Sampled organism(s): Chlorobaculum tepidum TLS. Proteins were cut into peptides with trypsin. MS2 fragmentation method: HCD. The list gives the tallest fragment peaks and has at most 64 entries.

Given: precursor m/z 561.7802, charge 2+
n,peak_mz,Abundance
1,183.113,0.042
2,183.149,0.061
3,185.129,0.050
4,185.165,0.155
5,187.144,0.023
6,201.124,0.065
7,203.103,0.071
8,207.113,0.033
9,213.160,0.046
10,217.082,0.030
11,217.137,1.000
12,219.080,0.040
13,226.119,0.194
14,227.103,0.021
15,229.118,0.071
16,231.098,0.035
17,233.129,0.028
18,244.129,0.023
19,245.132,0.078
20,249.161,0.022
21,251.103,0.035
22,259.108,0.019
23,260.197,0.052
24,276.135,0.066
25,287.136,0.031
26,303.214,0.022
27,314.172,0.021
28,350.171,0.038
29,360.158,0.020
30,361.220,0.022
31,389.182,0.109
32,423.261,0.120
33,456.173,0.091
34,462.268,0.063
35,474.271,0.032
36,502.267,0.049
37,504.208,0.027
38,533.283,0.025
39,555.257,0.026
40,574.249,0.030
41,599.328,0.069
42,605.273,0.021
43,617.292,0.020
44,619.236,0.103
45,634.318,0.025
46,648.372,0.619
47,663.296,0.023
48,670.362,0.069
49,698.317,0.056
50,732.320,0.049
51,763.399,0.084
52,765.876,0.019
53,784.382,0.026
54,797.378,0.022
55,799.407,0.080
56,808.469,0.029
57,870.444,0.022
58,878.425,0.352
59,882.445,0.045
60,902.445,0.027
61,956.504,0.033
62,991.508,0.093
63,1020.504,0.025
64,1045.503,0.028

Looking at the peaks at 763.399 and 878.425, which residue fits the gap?
The spacing comes out at 115.026. That corresponds to aspartate (D), residue mass 115.027.

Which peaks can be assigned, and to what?
a2	217.137
int(PQ)	226.119
b2	245.132
y2	260.197
b3	360.158
int(PQY)	389.182
y3	423.261
int(DDPQ)	456.173
int(PQYL)	502.267
int(DPQY)	504.208
y5	648.372
y6	763.399
y7	878.425
y8	991.508

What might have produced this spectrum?
MIDDPQYLK (0.99)
Probably mixed in: IDM(ox)SEYMEAHTVSR [z=3] - b2 229.118, y3 361.220, y4 462.268, y5 599.328, y6 670.362, y7 799.407